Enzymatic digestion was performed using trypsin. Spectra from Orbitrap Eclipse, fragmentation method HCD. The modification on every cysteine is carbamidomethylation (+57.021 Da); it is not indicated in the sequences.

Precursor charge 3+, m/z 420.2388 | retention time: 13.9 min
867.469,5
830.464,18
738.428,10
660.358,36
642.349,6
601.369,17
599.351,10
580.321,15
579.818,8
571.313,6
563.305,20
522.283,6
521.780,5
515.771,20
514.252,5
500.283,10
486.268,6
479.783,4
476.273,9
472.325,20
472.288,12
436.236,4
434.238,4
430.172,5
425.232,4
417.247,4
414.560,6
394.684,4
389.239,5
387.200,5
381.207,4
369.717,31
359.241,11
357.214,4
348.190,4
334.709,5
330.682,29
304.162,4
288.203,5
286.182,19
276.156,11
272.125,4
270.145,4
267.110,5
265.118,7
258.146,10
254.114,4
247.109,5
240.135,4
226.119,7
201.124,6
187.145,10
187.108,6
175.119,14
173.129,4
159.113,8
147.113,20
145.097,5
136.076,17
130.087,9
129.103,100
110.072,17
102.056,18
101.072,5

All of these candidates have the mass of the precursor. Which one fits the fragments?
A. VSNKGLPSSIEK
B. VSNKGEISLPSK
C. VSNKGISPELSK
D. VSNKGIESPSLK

Answer: A, VSNKGLPSSIEK. b and y ions matched: 13 for A, 6 for B, 10 for C and 9 for D.

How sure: confident, 99%
Interpreted peaks:
| m/z | ion |
|---|---|
| 129.10 | y1-H2O |
| 660.36 | y6 |
| 330.68 | y6²⁺ |
| 147.11 | y1 |
| 563.31 | y5 |
| 830.46 | y8 |
| 102.06 | Imm-E |
| 580.32 | y11²⁺ |
| 276.16 | y2 |
| 258.15 | y2-H2O |
| 599.35 | b6 |
| 130.09 | y1-NH3 |
| 476.27 | y4 |
| 159.11 | a2 |
| 187.11 | b2 |
| 486.27 | b5 |
| 571.31 | y11-H2O²⁺ |
| 414.56 | precursor-NH3³⁺ |
| 642.35 | y6-H2O |
| 387.20 | internal-SNKG |
| 389.24 | y3 |
| 514.25 | internal-PSSIE |
| 272.13 | internal-PSS |
| 479.78 | y9²⁺ |
| 254.11 | internal-PSS-H2O |
Likely also present: TKYEHELALR [z=3] - y1 175.12, y2 288.20, y3 359.24, y4 472.33, y5 601.37, y6 738.43, y7 867.47